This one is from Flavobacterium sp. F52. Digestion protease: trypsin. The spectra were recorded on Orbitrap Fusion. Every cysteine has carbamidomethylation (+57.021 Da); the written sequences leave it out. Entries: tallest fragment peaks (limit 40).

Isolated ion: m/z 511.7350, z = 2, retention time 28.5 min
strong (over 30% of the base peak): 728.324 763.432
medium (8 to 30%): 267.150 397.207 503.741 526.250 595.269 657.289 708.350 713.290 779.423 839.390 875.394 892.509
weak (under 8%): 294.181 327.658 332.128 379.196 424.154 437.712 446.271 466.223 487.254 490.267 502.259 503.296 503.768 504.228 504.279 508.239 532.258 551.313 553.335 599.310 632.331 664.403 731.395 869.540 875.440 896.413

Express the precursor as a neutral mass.
1021.455 Da, from (m/z − 1.00728) × 2.

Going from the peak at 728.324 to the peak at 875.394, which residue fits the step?
The two peaks differ by 147.070; this matches phenylalanine (F), residue mass 147.068.

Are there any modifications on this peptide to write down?
The answer is no.

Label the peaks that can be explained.
  728.32 y6+
  657.29 y5+
  875.39 y7+
  526.25 y4+
  267.15 a2+
  397.21 y3+
  332.13 internal AME
  508.24 y4-H2O+
  424.15 internal MEY
  379.20 y3-H2O+

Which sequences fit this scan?
#1 FFAMEYSK, probability 0.99

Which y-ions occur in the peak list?
y3, y4, y5, y6 and y7.